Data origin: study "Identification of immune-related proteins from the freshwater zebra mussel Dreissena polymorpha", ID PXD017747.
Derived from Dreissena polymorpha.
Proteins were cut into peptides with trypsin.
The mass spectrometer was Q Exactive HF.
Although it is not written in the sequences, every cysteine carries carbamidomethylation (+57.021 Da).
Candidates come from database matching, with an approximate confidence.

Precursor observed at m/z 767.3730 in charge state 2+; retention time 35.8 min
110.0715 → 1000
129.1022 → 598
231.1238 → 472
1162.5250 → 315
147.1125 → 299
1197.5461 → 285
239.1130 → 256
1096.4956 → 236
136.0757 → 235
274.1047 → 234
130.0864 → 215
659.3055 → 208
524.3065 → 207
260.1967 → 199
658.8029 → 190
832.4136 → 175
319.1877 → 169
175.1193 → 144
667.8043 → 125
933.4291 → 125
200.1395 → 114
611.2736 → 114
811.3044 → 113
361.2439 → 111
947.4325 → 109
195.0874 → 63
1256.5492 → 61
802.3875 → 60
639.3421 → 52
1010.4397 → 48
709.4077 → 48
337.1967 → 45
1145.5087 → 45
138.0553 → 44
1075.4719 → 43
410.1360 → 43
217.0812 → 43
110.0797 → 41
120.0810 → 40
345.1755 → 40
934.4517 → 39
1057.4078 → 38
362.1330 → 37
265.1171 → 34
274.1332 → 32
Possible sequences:
1) AKHTYMYDYTIK (firm, 99%)
Mods: none
Molecular formula: C71H104N16O20S
Calculated monoisotopic mass: 1532.7334 Da
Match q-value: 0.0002
Organism: Dreissena polymorpha
Precursor neutral mass: 1532.731 Da
Order not fixed by the main ion series: A1-K2
Fragment assignments:
147.11 y(1)
260.20 y(2)
361.24 y(3)
524.31 y(4)
639.34 y(5)
802.39 y(6)
933.43 y(7)
1096.50 y(8)
1197.55 y(9)
667.80 y(10)^2
200.14 b(2)
337.20 b(3)
1010.44 b(8)
129.10 y(1)-H2O
130.09 y(1)-NH3
658.80 y(10)-H2O^2
319.19 b(3)-H2O
1256.55 b(10)-H2O
239.11 internal-HT
265.12 internal-TY
410.14 internal-MYD
110.07 immonium H
136.08 immonium Y
659.31 y(10)-H2O^2+i